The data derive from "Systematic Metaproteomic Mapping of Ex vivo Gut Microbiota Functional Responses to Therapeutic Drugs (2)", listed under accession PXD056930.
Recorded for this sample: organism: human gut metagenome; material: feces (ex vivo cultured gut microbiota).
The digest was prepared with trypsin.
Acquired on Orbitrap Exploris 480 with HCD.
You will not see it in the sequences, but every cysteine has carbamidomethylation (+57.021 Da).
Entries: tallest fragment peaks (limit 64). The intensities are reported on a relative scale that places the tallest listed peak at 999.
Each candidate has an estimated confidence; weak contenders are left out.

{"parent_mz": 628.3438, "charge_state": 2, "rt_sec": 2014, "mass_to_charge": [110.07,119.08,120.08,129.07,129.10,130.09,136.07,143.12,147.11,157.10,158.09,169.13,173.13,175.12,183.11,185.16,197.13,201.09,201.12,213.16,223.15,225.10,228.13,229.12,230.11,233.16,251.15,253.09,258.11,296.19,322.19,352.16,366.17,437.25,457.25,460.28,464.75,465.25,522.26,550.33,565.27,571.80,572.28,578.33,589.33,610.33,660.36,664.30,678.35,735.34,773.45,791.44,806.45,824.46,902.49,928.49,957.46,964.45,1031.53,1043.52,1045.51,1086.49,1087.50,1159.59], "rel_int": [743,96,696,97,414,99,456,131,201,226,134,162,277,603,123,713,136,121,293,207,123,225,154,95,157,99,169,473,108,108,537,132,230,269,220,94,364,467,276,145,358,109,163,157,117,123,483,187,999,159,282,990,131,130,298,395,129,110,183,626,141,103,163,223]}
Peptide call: LVDHLINEFR [99%]
PTMs: none; Formula: C57H90N16O16; Monoisotopic mass: 1254.6721 Da; Precursor error: +0.8 ppm; Explained intensity: 60%; Cleavages seen: 8 of 9; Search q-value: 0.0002; Stretches of unproven order: N7-E8
Marked peaks: 175.12 = y1 | 322.19 = y2 | 565.27 = y4 | 678.35 = y5 | 791.44 = y6 | 928.49 = y7 | 464.75 = y7²⁺ | 1043.52 = y8 | 522.26 = y8²⁺ | 571.80 = y9²⁺ | 213.16 = b2 | 465.25 = b4 | 578.33 = b5 | 158.09 = y1-NH3 | 185.16 = a2 | 437.25 = a4 | 550.33 = a5 | 223.15 = int(HL-CO) | 225.10 = int(DH-CO) | 228.13 = int(IN) | 251.15 = int(HL) | 253.09 = int(DH) | 352.16 = int(VDH) | 366.17 = int(DHL) | 110.07 = Imm-H | 120.08 = Imm-F